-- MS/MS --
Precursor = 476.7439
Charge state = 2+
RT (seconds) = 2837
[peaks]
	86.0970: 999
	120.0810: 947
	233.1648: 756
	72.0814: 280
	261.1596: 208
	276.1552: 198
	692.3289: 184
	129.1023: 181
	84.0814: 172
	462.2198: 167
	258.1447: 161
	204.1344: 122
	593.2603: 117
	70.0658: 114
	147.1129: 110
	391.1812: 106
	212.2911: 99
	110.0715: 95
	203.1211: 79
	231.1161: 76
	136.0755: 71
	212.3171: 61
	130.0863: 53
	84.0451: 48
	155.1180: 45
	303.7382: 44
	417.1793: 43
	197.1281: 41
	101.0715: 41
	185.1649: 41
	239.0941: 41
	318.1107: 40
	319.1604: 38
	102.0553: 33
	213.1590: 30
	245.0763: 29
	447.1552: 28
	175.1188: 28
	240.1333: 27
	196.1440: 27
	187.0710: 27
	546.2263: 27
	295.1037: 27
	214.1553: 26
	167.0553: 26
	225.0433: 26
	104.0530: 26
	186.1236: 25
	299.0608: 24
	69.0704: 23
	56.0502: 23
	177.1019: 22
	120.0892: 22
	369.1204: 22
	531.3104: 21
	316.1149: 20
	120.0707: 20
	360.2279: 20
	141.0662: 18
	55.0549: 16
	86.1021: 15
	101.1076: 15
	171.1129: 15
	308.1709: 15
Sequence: FIVMADEK (high)
Modifications: none; Formula: C43H69N9O13S; Calculated mass: 951.4736 Da; Precursor mass error: -0.3 ppm; Intensity explained: 80%; Cleavages seen: 6 of 7; Protein match: Translation initiation factor IF-2 (infB, A0ABM9MM95); Residues: 574-581; Protein's organism: Fructobacillus tropaeoli; Neutral mass: 951.473 Da; Order taken from the database: F1-I2
Interpreted peaks: imm. L/I 86.0970, imm. F 120.0810, a2 233.1648, imm. V 72.0814, b2 261.1596, y2 276.1552, y6 692.3289, y1-H2O 129.1023, imm. K-NH3 84.0814, y4 462.2198, y2-H2O 258.1447, y5 593.2603, y1 147.1129, y3 391.1812, int. VM-CO 203.1211, int. VM 231.1161, y1-NH3 130.0863, imm. E-H2O 84.0451, int. VMAD 417.1793, int. IV-CO 185.1649, int. MAD 318.1107, imm. E 102.0553, int. IV 213.1590, int. DE 245.0763, int. MADE 447.1552, int. AD 187.0710, imm. M 104.0530, int. ADE 316.1149, b3 360.2279, imm. K 101.1076

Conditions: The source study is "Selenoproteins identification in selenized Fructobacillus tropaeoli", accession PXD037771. Organism of origin: Fructobacillus tropaeoli. The study examines how the lactic acid bacterium Fructobacillus tropaeoli CRL 2034 makes selenoproteins. Cells were grown with 0 or 5 ppm selenium, and their cell-free extracts were separated by size-exclusion chromatography with selenium detection by ICP-MS. The main selenium peak was then digested and analysed by shotgun proteomics. Experimental condition: strain: CRL 2034; material: cell-free extract; medium: MRSf; time: 24 h growth; extract: size-exclusion chromatography selenium peak fraction, trypsin digest. Digested with trypsin. MS instrument: Q Exactive HF | fragmentation: HCD.